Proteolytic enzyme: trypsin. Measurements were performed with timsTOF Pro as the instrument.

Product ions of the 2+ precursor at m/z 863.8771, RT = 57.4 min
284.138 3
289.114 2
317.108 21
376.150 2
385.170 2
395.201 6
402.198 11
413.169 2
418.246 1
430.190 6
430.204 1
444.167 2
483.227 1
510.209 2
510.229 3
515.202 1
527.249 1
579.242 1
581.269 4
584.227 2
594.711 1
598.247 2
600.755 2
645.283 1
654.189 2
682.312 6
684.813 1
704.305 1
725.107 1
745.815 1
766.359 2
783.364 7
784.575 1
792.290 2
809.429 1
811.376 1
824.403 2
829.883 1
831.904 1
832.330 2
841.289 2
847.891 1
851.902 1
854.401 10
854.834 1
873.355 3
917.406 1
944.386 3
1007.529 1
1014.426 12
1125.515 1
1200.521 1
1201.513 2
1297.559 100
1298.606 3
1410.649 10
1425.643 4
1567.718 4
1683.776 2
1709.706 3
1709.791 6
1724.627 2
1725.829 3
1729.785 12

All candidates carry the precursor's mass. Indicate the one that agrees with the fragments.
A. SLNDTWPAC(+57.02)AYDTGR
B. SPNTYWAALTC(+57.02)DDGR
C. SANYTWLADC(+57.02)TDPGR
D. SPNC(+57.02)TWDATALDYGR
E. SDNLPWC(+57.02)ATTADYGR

E = SDNLPWC(+57.02)ATTADYGR.

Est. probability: 0.99
Explained peaks: 284.14 internal-PW, 289.11 a(3), 317.11 b(3), 395.20 y(3), 402.20 a(4), 413.17 b(4)-NH3, 430.19 b(4), 444.17 internal-PWC(+57.02), 510.23 y(4), 515.20 internal-PWC(+57.02)A, 527.25 b(5), 581.27 y(5), 600.76 y(10)++, 682.31 y(6), 783.36 y(7), 854.40 y(8), 873.36 b(7), 944.39 b(8), 1014.43 y(9), 1200.52 y(10), 1297.56 y(11), 1410.65 y(12)